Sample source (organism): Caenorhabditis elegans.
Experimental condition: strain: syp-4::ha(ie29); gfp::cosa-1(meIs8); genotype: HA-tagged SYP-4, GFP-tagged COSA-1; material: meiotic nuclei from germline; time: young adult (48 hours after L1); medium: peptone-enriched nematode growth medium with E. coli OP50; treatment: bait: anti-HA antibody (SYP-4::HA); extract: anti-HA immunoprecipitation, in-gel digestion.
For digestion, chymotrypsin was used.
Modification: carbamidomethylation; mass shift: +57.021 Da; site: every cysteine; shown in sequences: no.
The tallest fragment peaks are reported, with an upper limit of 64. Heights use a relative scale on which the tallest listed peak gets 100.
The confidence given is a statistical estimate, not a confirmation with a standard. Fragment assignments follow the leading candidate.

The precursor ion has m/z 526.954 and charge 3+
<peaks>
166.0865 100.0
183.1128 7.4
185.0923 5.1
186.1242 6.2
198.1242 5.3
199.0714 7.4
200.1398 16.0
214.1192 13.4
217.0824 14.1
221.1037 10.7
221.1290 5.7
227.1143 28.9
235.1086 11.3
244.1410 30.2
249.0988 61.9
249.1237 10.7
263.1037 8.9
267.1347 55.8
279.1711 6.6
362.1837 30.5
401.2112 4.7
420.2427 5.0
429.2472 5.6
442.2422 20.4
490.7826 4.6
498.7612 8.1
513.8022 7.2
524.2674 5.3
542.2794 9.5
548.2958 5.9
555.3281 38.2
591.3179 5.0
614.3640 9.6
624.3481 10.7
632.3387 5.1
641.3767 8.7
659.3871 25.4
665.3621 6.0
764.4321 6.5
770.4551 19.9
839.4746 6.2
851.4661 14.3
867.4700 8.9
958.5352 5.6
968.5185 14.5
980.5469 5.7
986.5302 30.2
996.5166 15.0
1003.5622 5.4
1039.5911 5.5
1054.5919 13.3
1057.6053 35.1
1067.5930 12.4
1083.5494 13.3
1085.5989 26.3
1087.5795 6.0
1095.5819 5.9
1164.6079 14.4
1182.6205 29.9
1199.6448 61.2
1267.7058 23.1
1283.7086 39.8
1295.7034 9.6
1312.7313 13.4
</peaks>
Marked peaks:
166.0865: y1
186.1242: int(VN-CO)
199.0714: int(SE-H2O)
214.1192: int(VN)
217.0824: int(SE)
227.1143: b2-NH3
244.1410: b2
249.1237: y2-H2O
267.1347: y2
420.2427: b8-H2O++
429.2472: b8++
442.2422: b4
555.3281: b5
591.3179: b11-H2O++
624.3481: b6-H2O
770.4551: b7
839.4746: b8-H2O
958.5352: a9
968.5185: b9-H2O
986.5302: b9
1057.6053: a10
1067.5930: b10-H2O
1085.5989: b10
1182.6205: b11-NH3
1199.6448: b11
1295.7034: b12-NH3
1312.7313: b12
Proposed peptide: SRPTLSKSEVNITF
Assignment confidence: very high, 99%
Formula: C69H115N19O23
Calculated mass: 1577.8413 Da
Explained intensity: 58%
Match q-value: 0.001
Organism: Caenorhabditis elegans
Residues whose order the peaks leave open: S1-R2, P3-T4, S6-K7